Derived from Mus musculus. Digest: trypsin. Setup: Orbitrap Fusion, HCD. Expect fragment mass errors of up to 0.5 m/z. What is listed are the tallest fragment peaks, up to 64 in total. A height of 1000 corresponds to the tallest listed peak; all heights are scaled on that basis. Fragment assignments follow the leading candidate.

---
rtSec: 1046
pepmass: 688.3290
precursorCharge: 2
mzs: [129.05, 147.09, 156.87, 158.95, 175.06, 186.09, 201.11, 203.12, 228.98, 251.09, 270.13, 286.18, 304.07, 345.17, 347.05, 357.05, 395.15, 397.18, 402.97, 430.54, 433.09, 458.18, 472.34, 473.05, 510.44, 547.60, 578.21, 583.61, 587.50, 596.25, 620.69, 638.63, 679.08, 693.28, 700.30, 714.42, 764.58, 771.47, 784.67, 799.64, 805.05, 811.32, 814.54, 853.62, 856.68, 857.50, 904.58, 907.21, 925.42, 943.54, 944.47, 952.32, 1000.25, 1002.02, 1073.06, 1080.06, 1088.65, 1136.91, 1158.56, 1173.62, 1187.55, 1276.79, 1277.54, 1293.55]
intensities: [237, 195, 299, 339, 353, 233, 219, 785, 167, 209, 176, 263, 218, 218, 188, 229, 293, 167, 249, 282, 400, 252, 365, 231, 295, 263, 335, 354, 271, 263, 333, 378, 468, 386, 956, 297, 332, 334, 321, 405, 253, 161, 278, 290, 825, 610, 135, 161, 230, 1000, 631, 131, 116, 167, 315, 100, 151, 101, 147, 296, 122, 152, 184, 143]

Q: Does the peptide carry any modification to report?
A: No modifications to list.

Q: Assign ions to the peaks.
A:
129.05  y1-H2O
147.09  y1
175.06  a2
203.12  b2
286.18  b3-H2O
304.07  b3
397.18  y3
433.09  b4
472.34  y9^2
587.50  y11^2
679.08  precursor-H2O^2
700.30  y6
799.64  y7
856.68  y8
925.42  y9-H2O
943.54  y9
944.47  y9 isotope
1173.62  y11
1276.79  y12

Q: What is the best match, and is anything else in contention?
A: VCTESGVTSDHLK (prob. 0.99)

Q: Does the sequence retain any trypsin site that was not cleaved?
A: It has none.

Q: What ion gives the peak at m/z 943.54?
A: For m/z 943.54, the assignment is y9: the last 9 residues (SGVTSDHLK), charge 1+.

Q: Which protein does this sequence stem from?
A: Myotubularin-related protein 5 (Sbf1, Q6ZPE2), residues 837 to 849.